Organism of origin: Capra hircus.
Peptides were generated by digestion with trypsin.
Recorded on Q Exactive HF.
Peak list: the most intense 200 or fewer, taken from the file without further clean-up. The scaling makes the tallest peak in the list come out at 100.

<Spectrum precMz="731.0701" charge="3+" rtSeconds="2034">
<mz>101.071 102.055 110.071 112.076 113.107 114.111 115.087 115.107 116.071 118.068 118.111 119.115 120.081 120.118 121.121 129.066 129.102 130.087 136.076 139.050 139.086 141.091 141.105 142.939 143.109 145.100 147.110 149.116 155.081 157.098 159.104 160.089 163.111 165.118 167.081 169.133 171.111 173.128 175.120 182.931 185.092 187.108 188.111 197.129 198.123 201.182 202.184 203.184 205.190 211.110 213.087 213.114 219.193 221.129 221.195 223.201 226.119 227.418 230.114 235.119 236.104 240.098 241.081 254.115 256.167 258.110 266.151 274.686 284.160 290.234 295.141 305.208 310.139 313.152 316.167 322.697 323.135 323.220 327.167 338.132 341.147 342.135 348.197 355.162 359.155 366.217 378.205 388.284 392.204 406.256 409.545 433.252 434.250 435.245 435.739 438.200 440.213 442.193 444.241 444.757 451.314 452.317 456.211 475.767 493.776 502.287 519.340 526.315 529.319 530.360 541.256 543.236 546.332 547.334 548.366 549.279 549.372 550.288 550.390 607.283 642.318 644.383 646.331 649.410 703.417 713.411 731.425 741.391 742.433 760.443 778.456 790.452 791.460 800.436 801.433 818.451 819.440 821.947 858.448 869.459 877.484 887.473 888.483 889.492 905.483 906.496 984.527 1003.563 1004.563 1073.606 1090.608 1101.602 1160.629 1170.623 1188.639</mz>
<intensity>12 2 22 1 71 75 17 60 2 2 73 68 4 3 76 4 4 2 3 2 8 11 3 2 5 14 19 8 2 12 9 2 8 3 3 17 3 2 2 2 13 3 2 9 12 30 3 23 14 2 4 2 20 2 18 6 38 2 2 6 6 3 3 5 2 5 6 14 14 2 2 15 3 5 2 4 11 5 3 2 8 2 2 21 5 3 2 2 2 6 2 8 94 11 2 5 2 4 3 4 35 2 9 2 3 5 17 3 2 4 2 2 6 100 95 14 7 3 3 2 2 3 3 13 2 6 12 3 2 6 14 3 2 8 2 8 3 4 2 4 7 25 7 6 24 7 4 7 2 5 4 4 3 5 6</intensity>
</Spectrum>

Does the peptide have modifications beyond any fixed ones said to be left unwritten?
Yes, modified as follows: an iTRAQ 8-plex tag on the N-terminus and an iTRAQ 8-plex tag on K15.

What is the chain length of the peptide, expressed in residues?
The peptide has 15 residues.

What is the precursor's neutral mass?
By the relation M = (m/z − 1.00728) × 3, M is 2190.188 Da.

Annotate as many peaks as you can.
101.071,Imm-Q
102.055,Imm-E
113.107,reporter
114.111,reporter
115.107,reporter
118.111,reporter
119.115,reporter
120.118,reporter
121.121,reporter
157.098,internal PS-CO
167.081,internal PS-H2O
185.092,internal PS
198.123,internal PQ-CO
226.119,internal PQ
274.686,y2++
284.160,internal SPV
305.208,tag ion
359.155,internal QET
406.256,a1
434.250,b1
444.757,y5-H2O++
451.314,y1
452.317,y1 13C
493.776,y6-NH3++
502.287,y6++
519.340,a2
529.319,b2-H2O
530.360,y2-H2O
547.334,b2
548.366,y2
549.372,y2 13C
644.383,b3
649.410,y3
713.411,b4-H2O
760.443,y4-H2O
778.456,y4
790.452,a5
791.460,a5 13C
800.436,b5-H2O
801.433,b5-H2O 13C
818.451,b5
877.484,a6
887.473,b6-H2O
888.483,b6-H2O 13C
889.492,b6-H2O 13C2
905.483,b6
984.527,b7-H2O
1003.563,y6
1004.563,y6 13C
1073.606,a8
1090.608,y7
1101.602,b8
1160.629,a9
1170.623,b9-H2O
1188.639,b9

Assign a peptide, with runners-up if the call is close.
- [iTRAQ8plex]-EIPSSSPVSPQETPK[iTRAQ8plex] 99%

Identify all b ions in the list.
b1, b2, b3, b5, b6, b8 and b9.

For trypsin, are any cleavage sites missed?
None.

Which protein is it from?
Sorbin and SH3 domain containing 1 (SORBS1, A0A452EHG9), residues 82 to 96.

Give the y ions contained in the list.
y1, y2, y3, y4, y6 and y7.